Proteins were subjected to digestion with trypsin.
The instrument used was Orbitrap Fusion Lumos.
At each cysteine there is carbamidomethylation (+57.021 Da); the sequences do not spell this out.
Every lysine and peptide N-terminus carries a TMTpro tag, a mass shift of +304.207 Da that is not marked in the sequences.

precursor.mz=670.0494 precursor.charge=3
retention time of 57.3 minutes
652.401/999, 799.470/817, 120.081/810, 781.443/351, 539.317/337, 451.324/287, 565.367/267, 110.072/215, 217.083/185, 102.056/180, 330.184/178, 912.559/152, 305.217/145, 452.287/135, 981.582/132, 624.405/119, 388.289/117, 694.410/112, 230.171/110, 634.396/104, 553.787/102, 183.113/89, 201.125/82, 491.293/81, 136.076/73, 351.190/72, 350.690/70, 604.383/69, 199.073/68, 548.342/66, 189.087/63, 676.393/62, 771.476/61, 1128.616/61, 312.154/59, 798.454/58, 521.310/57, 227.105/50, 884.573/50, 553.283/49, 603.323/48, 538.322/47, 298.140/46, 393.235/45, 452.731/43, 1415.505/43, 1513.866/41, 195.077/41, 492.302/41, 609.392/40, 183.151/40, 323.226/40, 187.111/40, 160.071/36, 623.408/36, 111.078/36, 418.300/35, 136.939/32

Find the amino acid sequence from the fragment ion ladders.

Precursor record: m/z 670.0494 | charge 3+ | neutral mass 2007.126 Da.

y ladder from the C-terminus, baseline water + proton = 19.018:
y1 451.324: +432.306 = K(+304.21)
y2 565.367: +114.043 = N
y3 694.410: +129.043 = E
y4 781.443: +87.033 = S
The gap from the last y ion to the whole peptide (MH+) is 1226.69, which corresponds to a gap, not read here

b fragments, read from the N-terminus, starting with one proton (1.007):
b1 452.287: +451.280 = F with the terminal +304.21
b2 539.317: +87.030 = S
b3 652.401: +113.084 = L/I
b4 799.470: +147.069 = F
b5 912.559: +113.089 = L/I
b7 1128.616: +216.057 = possibly D + T, or E + S (order not shown)

Joining the ladders at b 1128.616 and y 781.443: 99.08 = V

Sequence with mass gaps: FSLFL{216.057}VSENK. Read L as L or I.

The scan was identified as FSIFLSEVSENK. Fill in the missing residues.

- SE: calculated 216.075, observed 216.057
Whole peptide: calculated 2007.117 Da, measured 2007.126.

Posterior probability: 99%
Fragment matches: y1 451.324 | y2 565.367 | y3 694.410 | y4 781.443 | b1 452.287 | b2 539.317 | b3 652.401 | b4 799.470 | b5 912.559 | b7 1128.616 | y2-NH3 548.342 | y3-H2O 676.393 | b2-H2O 521.310 | b3-H2O 634.396 | b6-H2O 981.582 | a3 624.405 | a4 771.476 | internal-SI-H2O 183.113 | internal-SE-CO 189.087 | internal-SE-H2O 199.073 | internal-SI 201.125 | internal-SE 217.083 | E immonium 102.056 | F immonium 120.081 | whole tag 305.217